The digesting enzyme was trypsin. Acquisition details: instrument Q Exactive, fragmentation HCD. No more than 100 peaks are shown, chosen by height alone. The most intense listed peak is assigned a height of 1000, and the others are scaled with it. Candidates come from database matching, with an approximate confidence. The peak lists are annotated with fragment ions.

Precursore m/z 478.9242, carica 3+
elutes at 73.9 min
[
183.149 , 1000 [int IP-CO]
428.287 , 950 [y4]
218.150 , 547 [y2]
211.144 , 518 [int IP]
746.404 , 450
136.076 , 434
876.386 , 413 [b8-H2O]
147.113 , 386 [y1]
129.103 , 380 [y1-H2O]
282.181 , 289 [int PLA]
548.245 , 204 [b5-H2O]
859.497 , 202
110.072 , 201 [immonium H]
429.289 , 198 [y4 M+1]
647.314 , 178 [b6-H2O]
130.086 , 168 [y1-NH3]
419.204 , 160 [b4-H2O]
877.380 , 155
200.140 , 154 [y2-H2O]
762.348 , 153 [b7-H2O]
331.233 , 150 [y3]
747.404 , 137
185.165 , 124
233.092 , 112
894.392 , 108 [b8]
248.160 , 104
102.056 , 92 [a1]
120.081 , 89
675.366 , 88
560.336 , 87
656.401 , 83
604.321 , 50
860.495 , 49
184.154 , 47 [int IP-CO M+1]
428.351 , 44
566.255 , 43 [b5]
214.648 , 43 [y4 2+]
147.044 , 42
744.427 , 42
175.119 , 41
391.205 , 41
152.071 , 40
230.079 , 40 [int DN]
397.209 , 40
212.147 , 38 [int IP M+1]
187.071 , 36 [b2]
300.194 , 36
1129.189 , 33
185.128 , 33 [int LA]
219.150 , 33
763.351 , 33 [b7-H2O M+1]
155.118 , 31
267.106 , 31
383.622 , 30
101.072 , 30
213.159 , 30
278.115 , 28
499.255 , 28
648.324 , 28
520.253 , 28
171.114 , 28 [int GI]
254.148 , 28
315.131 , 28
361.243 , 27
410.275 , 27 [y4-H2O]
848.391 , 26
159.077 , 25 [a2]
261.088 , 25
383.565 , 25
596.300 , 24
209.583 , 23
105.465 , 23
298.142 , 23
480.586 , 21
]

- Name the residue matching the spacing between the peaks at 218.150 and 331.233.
  The gap is 113.083, which matches leucine or isoleucine (L/I), residue mass 113.084.

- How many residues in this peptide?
  A total of 13 residues.

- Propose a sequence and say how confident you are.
  EGIHEVDNIPLAK
Probability: 0.99

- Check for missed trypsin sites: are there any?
  Count: 0.

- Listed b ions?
  b2, b5 and b8.

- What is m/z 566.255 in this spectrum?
  At m/z 566.255: b5, corresponding to the first 5 residues (EGIHE), charge 1+.

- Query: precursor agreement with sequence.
  From the calculated m/z, 478.9244, an error of -0.5 ppm follows.